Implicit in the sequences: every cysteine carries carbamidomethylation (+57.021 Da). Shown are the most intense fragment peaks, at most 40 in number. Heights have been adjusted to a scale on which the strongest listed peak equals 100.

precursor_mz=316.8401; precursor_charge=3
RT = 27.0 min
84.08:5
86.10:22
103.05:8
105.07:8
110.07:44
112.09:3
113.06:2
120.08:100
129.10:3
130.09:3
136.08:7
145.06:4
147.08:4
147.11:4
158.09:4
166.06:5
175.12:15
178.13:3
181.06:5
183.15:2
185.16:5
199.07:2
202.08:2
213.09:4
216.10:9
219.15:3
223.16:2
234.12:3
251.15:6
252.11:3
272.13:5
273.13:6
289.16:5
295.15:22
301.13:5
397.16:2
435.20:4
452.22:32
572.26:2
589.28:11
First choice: FVLHYNR, probability 99%
Modifications: none
Mass error: +0.8 ppm
Share of listed intensity explained: 77%
Bonds covered: 4 of 6
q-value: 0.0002
Protein: Dolichyl-diphosphooligosaccharide--protein glycosyltransferase (TGME49_203970, S8F2R5)
Precursor neutral mass: 947.498 Da
Order not fixed by the main ion series: F1-L3
Fragment matches:
84.08:5 (n/a)
86.10:22 (imm L/I)
103.05:8 (n/a)
105.07:8 (n/a)
110.07:44 (imm H)
112.09:3 (imm R-17)
113.06:2 (n/a)
120.08:100 (imm F)
129.10:3 (n/a)
130.09:3 (n/a)
136.08:7 (imm Y)
145.06:4 (n/a)
147.08:4 (n/a)
147.11:4 (n/a)
158.09:4 (y(1)-17)
166.06:5 (n/a)
175.12:15 (y(1))
178.13:3 (n/a)
181.06:5 (n/a)
183.15:2 (n/a)
185.16:5 (n/a)
199.07:2 (n/a)
202.08:2 (n/a)
213.09:4 (n/a)
216.10:9 (n/a)
219.15:3 (a(2))
223.16:2 (internal-LH-28)
234.12:3 (n/a)
251.15:6 (internal-LH)
252.11:3 (n/a)
272.13:5 (y(2)-17)
273.13:6 (internal-HY-28)
289.16:5 (y(2))
295.15:22 (y(4)(2+))
301.13:5 (internal-HY)
397.16:2 (n/a)
435.20:4 (y(3)-17)
452.22:32 (y(3))
572.26:2 (y(4)-17)
589.28:11 (y(4))

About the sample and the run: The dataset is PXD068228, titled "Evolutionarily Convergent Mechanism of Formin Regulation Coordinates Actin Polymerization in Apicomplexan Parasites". Sample species: Toxoplasma gondii ME49. The sample: strain: ME49; extract: in-gel tryptic digest. Enzymatic digestion was performed using trypsin. Instrument | Orbitrap Eclipse.